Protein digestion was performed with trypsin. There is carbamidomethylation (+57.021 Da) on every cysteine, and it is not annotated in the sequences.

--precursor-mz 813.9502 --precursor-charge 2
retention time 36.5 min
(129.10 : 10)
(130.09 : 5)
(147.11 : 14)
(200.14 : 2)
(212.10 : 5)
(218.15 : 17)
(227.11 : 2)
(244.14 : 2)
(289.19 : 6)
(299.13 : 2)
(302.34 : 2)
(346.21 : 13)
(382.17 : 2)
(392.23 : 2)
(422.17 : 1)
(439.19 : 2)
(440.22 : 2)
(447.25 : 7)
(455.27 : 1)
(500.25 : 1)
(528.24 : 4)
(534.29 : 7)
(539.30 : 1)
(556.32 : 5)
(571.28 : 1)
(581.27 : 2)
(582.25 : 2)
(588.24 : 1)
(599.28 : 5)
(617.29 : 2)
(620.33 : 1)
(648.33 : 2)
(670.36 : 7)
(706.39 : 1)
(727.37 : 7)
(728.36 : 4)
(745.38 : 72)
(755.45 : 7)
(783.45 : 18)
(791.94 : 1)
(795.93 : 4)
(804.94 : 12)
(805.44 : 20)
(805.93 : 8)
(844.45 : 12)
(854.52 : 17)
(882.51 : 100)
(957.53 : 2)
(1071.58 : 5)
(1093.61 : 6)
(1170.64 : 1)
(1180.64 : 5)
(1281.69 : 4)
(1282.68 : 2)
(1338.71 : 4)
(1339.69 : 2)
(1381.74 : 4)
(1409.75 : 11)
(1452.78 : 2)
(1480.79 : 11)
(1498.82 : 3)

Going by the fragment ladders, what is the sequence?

A neutral mass of 1625.886 Da follows from the precursor at m/z 813.9502 with charge 2+.

Start at 19.018 (water plus a proton) and follow the y series from the C-terminus:
y1 147.11: +128.09 = K
y2 218.15: +71.04 = A
y3 289.19: +71.04 = A
y4 346.21: +57.02 = G
y5 447.25: +101.04 = T
y6 534.29: +87.04 = S
y7 648.33: +114.04 = N
y8 745.38: +97.05 = P
y9 844.45: +99.07 = V
y10 957.53: +113.08 = L/I
y11 1071.58: +114.05 = N
y12 1170.64: +99.06 = V
Last y -> MH+ (whole peptide): 456.25 = a gap of unknown composition

Series: b; read from: N-terminus; start: a proton (1.007):
b2 244.14: +243.13 = a mass that would fit D + K, or R + S
b? 556.32: +312.18 = a gap of unknown composition
b? 670.36: +114.04 = N
b? 783.45: +113.09 = L/I
b? 882.51: +99.06 = V
b? 1093.61: +211.10 = a mass that would fit N + P
b? 1180.64: +87.03 = S
b? 1281.69: +101.05 = T
b? 1338.71: +57.02 = G
b? 1409.75: +71.04 = A
b? 1480.79: +71.04 = A
Subtract the last b ion from the whole peptide (MH+, less water): 128.09 = K

From b 244.14, y 1170.64 and the neutral mass: 213.12 = a mass that would fit G + R, or N + V

So far the sequence reads [243.13][213.12]VNLVPNSTGAAK, with masses in place of the unread parts. L is written for L/I.

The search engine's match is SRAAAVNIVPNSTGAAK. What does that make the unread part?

243.13: SR, 243.133 by calculation
213.12: AAA, 213.111 by calculation
Peptide mass: 1625.885 Da (calculated).

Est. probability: 99%
Fragment ions:
- 147.11: y1+
- 218.15: y2+
- 289.19: y3+
- 346.21: y4+
- 447.25: y5+
- 534.29: y6+
- 648.33: y7+
- 745.38: y8+
- 844.45: y9+
- 957.53: y10+
- 1071.58: y11+
- 1170.64: y12+
- 244.14: b2+
- 556.32: b6+
- 670.36: b7+
- 783.45: b8+
- 392.23: b8++
- 882.51: b9+
- 1093.61: b11+
- 1180.64: b12+
- 1281.69: b13+
- 1338.71: b14+
- 1409.75: b15+
- 1480.79: b16+
- 129.10: y1-H2O+
- 130.09: y1-NH3+
- 200.14: y2-H2O+
- 727.37: y8-H2O+
- 728.36: y8-NH3+
- 227.11: b2-NH3+
- 440.22: b5-NH3+
- 539.30: b6-NH3+
- 755.45: a8+
- 854.52: a9+
- 1381.74: a15+
- 1452.78: a16+
- 804.94: p-H2O++
- 805.44: p-NH3++
- 212.10: int. PN
- 299.13: int. PNS
- 528.24: int. PNSTGA